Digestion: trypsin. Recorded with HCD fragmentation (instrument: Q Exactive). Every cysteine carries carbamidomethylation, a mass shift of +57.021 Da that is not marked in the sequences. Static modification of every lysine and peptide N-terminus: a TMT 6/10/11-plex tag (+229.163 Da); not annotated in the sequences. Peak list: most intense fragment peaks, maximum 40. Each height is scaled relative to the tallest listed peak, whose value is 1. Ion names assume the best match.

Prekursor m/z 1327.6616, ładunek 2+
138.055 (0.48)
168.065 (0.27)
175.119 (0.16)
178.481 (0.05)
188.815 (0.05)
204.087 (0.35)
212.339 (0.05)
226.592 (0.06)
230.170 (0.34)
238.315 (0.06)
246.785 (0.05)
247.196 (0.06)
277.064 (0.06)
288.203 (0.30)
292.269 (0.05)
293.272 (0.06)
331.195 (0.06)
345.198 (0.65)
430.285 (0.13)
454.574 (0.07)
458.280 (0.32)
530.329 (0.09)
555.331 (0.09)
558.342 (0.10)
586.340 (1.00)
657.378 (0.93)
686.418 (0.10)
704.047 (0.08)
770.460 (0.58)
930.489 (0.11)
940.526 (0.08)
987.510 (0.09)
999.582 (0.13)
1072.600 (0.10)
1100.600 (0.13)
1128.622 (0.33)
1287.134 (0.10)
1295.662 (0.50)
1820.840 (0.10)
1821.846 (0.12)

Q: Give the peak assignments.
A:
175.119,y1 +R
288.203,y2 +L
530.329,y4 +LE
345.198,b1 +D
458.280,b2 +L
586.340,b3 +Q
657.378,b4 +A
770.460,b5 +I
930.489,b6 +C
987.510,b7 +G
1100.600,b8 +I
999.582,y9-CH4SO
1128.622,y10-CH4SO
1820.840,y16-CH4SO
430.285,a2
558.342,a3
1072.600,a8
1295.662,precursor-CH4SO²⁺
230.170,cleaved tag
1821.846,y16-CH4SO 13C

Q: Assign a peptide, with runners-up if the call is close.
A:
* DLQAICGISCDELSSM[+15.9949]VLELR - firm